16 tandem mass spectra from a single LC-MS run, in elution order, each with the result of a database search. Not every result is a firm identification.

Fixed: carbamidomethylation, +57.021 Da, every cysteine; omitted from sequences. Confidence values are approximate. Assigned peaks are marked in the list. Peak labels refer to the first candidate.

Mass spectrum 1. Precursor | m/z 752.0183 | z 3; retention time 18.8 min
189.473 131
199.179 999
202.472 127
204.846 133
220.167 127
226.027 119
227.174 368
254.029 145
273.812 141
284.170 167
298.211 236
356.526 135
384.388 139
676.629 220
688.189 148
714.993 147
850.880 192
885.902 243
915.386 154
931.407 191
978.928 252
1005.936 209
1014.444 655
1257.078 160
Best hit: none found

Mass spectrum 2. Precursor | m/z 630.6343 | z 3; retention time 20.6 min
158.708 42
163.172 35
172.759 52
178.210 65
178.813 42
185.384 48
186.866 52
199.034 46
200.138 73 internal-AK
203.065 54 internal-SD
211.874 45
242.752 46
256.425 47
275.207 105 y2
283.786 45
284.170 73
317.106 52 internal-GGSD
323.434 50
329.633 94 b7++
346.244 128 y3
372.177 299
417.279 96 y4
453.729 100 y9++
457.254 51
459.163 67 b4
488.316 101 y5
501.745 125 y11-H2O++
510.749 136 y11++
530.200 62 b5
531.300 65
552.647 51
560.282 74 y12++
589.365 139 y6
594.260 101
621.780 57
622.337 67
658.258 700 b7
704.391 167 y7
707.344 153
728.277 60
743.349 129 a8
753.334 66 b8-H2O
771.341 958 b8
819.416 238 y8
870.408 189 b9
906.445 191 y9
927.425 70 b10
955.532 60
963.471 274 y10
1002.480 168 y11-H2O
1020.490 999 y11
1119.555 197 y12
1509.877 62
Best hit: TM(+31.99)GHAGAIVGGSDDTAAAKK (probable)
Matched intensity: 77% | Protein: Succinate--CoA ligase [ADP-forming] subunit alpha (sucD, A5FFV4) | Location: 245-264 | Taxon: Flavobacterium johnsoniae

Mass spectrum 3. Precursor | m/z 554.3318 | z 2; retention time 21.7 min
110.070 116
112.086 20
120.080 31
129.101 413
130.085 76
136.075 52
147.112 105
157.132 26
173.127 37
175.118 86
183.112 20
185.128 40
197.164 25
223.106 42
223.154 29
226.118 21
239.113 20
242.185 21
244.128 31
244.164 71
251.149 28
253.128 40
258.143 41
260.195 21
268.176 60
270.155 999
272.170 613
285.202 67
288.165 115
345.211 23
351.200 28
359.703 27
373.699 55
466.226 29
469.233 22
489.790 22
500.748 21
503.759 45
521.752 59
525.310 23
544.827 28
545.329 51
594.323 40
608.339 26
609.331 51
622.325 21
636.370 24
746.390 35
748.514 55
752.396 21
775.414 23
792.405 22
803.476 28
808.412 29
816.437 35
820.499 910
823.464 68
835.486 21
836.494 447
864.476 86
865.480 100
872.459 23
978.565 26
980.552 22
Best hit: unidentified

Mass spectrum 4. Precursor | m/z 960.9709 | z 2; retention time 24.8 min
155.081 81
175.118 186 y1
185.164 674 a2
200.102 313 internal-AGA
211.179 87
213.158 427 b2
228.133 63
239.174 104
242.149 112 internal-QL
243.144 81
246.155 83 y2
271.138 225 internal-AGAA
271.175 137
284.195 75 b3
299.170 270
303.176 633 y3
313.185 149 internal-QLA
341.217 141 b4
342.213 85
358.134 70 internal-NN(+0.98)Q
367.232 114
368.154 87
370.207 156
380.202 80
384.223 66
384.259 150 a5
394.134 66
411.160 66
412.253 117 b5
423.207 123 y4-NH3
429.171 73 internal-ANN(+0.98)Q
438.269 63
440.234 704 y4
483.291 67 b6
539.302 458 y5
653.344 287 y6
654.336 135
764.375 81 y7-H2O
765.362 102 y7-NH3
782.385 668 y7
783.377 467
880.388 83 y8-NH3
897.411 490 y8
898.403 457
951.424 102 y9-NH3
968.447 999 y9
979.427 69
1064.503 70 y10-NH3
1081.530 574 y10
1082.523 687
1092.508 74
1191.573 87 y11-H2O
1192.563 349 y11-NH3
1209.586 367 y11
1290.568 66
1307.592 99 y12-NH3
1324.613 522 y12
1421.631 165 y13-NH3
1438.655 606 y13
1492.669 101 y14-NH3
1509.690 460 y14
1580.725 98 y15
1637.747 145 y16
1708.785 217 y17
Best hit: VIAGAANN(+0.98)QLADENVHGAR (secure)
Matched intensity: 76% | Protein: Leucine dehydrogenase (Fjoh_2201, A5FHT8) | Location: 294-312 | Taxon: Flavobacterium johnsoniae

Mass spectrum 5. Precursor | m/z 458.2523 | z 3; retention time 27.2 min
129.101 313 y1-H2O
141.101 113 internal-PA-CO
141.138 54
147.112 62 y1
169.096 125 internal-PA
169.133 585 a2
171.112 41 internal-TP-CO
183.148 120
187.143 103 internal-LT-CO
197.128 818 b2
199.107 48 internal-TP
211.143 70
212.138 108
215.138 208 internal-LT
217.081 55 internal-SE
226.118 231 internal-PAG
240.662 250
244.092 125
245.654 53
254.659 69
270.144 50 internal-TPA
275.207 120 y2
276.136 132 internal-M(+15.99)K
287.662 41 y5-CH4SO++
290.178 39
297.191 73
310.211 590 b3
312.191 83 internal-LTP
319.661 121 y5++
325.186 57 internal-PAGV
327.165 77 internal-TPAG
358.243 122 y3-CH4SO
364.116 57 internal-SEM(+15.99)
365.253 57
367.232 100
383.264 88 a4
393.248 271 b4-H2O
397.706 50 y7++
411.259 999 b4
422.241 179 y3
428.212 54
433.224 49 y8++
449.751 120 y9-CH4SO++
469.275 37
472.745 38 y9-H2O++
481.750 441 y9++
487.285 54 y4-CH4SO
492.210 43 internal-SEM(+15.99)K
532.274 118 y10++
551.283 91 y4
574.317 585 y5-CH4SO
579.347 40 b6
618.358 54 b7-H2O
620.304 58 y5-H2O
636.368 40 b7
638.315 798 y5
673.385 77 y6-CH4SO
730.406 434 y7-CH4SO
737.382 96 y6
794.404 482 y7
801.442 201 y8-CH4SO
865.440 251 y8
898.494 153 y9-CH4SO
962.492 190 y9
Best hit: (+26.02)-VALTPAGVSEM(+15.99)KK (probable)
Matched intensity: 89% | Protein: Alanine dehydrogenase (Fjoh_0022, A5FP13) | Location: 16-28 | Taxon: Flavobacterium johnsoniae

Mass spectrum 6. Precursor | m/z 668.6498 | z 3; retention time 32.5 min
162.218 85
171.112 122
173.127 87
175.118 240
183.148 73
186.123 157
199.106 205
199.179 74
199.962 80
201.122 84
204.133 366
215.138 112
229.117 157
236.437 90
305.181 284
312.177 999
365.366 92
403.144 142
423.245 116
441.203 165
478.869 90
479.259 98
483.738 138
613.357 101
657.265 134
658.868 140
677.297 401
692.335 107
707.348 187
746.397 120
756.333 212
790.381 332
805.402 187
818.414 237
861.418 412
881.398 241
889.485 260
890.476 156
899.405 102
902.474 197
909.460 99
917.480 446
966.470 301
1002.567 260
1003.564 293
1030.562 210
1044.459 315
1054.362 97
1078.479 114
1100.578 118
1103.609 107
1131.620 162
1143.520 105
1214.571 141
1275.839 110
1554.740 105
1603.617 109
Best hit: no confident match

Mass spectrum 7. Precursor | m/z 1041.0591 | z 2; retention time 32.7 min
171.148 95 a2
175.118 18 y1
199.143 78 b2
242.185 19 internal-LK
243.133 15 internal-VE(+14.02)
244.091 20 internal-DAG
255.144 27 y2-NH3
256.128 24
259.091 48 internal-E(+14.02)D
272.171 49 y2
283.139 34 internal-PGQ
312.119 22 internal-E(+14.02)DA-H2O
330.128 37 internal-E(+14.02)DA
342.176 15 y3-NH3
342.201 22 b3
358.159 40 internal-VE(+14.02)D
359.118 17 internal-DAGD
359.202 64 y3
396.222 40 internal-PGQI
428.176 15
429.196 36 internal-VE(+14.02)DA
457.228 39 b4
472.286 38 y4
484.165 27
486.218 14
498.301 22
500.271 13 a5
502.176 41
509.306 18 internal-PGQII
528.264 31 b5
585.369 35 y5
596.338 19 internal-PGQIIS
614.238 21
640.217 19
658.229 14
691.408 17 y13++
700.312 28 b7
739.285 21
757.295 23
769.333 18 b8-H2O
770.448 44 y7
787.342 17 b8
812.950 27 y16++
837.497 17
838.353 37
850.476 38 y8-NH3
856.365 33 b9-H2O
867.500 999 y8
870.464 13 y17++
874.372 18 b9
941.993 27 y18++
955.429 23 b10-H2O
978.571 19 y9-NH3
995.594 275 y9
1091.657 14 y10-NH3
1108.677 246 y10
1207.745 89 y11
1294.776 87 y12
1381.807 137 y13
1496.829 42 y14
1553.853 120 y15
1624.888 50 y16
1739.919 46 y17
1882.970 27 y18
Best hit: VVE(+14.02)DAGDSSVLKPGQIISPR (probable)
Matched intensity: 92% | Protein: DNA-directed RNA polymerase subunit beta' (rpoC, A5FIJ4) | Location: 1303-1322 | Taxon: Flavobacterium johnsoniae

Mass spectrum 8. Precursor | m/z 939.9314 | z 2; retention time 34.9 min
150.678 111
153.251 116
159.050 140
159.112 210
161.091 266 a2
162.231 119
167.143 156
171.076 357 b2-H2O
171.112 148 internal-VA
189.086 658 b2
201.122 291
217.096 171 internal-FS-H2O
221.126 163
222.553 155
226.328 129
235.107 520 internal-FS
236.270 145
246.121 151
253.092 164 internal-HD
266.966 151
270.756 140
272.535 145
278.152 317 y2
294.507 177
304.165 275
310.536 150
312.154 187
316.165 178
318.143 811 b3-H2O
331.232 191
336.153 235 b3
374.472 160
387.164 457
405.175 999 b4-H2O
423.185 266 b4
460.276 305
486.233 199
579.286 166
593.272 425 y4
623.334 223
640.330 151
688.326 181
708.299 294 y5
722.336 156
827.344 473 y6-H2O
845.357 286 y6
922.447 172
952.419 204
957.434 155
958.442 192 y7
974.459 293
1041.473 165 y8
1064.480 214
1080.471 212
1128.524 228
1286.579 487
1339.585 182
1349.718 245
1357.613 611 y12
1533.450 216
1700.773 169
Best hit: STFSVAGTST(-18.01)LHDWEMK (probable)
Matched intensity: 47% | Protein: Lipid/polyisoprenoid-binding YceI-like domain-containing protein (Fjoh_1780, A5FJ04) | Location: 37-53 | Taxon: Flavobacterium johnsoniae

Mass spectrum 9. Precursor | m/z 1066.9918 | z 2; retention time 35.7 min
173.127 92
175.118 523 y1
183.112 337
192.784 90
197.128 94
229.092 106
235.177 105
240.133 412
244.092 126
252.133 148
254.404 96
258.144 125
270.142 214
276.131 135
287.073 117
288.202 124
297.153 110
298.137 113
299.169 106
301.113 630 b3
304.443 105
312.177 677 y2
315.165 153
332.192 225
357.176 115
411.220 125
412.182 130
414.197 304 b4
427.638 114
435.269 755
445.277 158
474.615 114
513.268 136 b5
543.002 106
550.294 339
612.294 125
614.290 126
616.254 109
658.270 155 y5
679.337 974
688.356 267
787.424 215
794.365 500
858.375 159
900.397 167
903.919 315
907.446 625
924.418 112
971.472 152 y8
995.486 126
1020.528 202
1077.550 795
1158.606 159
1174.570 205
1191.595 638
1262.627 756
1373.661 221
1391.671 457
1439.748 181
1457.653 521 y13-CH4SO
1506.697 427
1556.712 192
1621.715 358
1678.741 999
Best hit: N(+0.98)GQIVVGNTM(+15.99)MLSLACDHR (uncertain); N(+0.98)GQIVVGNTMM(+15.99)LSLACDHR (uncertain)
The site of the modification is ambiguous.
Protein: Dihydrolipoamide acetyltransferase component of pyruvate dehydrogenase complex (Fjoh_1552, A5FJN7) | Location: 501-519 | Taxon: Flavobacterium johnsoniae

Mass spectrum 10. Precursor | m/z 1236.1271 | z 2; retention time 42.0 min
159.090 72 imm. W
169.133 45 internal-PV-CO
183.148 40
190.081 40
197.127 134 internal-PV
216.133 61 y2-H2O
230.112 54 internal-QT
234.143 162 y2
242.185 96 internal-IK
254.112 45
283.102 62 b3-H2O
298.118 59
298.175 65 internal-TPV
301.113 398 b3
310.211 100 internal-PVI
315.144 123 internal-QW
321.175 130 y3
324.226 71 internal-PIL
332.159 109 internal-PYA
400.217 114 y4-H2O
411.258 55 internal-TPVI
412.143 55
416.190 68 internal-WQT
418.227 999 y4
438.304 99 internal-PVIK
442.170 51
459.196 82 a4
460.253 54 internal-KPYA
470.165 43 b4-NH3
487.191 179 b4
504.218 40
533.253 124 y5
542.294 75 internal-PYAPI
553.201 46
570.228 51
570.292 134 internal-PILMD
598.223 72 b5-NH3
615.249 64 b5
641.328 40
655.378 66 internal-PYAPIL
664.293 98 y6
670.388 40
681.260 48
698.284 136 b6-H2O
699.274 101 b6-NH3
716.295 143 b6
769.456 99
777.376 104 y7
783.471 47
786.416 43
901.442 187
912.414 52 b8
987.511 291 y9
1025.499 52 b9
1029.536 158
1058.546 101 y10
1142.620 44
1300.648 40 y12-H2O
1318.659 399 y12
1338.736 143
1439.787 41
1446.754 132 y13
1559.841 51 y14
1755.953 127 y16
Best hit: N(+0.98)GQWQTPVIKPYAPILMDPSSK (probable)
Matched intensity: 81% | Protein: Branched-chain-amino-acid aminotransferase (Fjoh_4770, A5FAK5) | Location: 44-65 | Taxon: Flavobacterium johnsoniae

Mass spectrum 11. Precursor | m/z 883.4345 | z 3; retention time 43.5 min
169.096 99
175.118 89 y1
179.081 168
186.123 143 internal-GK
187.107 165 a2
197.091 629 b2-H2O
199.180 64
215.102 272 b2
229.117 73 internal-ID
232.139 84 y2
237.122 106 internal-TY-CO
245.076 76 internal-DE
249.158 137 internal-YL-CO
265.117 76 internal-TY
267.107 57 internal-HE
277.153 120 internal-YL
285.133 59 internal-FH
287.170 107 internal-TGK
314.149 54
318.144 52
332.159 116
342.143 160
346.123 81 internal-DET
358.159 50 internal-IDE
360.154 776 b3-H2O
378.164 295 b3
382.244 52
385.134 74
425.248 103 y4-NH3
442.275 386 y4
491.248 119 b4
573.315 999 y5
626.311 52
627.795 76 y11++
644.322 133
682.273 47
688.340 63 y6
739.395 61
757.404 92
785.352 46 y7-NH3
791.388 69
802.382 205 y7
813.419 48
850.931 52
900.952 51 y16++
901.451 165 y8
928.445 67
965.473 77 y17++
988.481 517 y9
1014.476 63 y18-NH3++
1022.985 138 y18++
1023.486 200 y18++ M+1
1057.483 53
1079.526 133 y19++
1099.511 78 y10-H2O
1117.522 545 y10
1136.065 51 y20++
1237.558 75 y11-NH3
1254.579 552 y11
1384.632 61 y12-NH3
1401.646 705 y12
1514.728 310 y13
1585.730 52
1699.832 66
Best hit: (+42.01)-ATYLIDETGKIFHESVNDMPLGR (probable)
Matched intensity: 85% | Protein: Thioredoxin peroxidase (Fjoh_2117, A5FI28) | Location: 143-165 | Taxon: Flavobacterium johnsoniae

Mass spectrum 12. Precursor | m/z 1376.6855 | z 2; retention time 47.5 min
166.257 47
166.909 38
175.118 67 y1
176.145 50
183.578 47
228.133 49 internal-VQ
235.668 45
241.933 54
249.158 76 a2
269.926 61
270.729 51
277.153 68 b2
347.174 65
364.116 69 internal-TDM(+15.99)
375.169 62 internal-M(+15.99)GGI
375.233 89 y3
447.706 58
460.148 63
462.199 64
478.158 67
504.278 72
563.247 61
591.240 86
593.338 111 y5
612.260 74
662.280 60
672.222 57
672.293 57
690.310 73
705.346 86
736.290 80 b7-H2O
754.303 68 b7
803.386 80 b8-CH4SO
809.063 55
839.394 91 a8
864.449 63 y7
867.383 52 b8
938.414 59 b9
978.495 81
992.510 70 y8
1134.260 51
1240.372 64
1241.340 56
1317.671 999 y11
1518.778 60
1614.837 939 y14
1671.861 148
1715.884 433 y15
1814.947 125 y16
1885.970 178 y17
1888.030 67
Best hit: YITDM(+15.99)GGIAVTPSIPEVQQE(+14.02)FASLR (favoured)

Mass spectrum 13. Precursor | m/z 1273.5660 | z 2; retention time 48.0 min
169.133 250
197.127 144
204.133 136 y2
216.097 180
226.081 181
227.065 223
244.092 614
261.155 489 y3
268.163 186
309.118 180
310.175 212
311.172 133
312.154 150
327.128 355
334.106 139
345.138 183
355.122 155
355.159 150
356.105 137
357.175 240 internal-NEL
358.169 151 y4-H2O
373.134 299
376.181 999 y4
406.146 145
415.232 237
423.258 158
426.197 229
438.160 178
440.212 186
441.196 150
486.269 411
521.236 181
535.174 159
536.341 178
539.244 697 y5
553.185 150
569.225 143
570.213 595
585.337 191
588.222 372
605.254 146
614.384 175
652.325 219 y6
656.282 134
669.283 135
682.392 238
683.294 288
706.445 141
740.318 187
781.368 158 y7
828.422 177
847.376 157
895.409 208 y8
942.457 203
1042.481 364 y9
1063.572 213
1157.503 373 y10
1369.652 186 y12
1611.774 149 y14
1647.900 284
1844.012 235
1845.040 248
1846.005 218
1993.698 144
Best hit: LGDNADMAM(+15.99)IELVDFNELYN(+0.98)GGK (favoured); LGDNADM(+15.99)AMIELVDFNELYN(+0.98)GGK (outside chance)
The site of the modification is ambiguous.
Protein: Large ribosomal subunit protein bL17 (rplQ, A5FN14) | Location: 104-126 | Taxon: Flavobacterium johnsoniae

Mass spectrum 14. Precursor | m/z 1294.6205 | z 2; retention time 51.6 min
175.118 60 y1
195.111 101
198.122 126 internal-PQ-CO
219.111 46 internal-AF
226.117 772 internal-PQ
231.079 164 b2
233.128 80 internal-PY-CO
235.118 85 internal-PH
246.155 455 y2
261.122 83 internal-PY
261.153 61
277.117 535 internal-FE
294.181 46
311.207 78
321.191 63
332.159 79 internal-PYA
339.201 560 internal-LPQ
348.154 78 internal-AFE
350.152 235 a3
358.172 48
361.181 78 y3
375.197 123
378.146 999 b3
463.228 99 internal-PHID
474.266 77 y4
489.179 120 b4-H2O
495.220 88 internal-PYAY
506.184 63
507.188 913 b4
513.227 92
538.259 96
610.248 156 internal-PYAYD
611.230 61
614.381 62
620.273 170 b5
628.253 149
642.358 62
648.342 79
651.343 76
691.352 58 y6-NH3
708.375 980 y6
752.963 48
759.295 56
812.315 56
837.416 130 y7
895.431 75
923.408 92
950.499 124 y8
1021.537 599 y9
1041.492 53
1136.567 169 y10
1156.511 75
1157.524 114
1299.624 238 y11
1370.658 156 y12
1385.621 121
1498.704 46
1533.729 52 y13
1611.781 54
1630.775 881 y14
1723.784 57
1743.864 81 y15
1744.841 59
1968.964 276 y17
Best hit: (+27.99)-MAFELPQLPYAYDALEPHIDAR (probable)
Matched intensity: 82% | Protein: Superoxide dismutase (Fjoh_1129, A5FKV6) | Location: 1-22 | Taxon: Flavobacterium johnsoniae

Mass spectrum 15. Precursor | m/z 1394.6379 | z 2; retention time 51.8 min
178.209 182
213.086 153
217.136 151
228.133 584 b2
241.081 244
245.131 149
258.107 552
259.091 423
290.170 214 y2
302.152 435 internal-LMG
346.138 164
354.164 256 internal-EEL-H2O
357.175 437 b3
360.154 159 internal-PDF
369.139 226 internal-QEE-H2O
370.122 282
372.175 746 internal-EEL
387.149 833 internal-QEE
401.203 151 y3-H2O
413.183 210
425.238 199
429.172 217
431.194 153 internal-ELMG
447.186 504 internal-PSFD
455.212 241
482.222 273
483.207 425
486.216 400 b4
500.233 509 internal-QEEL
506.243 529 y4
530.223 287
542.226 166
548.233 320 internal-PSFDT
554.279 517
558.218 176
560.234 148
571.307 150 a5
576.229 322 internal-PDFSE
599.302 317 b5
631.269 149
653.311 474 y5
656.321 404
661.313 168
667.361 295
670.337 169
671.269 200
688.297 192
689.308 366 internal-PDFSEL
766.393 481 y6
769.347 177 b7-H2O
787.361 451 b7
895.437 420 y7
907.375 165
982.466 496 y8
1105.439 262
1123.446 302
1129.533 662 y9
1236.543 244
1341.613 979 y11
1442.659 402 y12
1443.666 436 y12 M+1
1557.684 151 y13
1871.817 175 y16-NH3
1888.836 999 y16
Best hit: VQEELMGIPSFDTPDFSELFSEE(+14.02)K (probable)
Matched intensity: 64% | Protein: Acyl-CoA dehydrogenase domain protein (Fjoh_4756, A5FAM0) | Location: 441-464 | Taxon: Flavobacterium johnsoniae

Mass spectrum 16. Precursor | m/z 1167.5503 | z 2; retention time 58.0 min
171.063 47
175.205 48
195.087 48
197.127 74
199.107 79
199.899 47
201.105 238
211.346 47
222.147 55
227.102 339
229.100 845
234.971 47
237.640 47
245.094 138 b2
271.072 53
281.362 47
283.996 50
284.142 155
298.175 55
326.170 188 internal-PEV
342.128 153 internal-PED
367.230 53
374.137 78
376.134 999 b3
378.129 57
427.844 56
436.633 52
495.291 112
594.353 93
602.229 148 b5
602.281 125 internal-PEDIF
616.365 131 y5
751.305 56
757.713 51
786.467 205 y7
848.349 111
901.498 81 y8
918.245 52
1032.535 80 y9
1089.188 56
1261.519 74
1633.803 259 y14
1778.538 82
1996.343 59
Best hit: (+26.02)-M(+15.99)AMPEVPEDIFMDGLNELLK (outside chance); (+26.02)-MAM(+15.99)PEVPEDIFMDGLNELLK (outside chance)
The site of the modification is ambiguous.

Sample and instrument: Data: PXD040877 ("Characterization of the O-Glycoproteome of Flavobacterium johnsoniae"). The sample analysed here came from Flavobacterium johnsoniae UW101. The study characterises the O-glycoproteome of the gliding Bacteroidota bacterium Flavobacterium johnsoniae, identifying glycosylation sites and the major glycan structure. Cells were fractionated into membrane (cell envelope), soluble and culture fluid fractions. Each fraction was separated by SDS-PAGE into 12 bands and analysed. Sample details: strain: UW101; material: soluble fraction; extract: SDS-PAGE gel bands, trypsin digest. Digestion: trypsin. Data were collected on Orbitrap Fusion Lumos.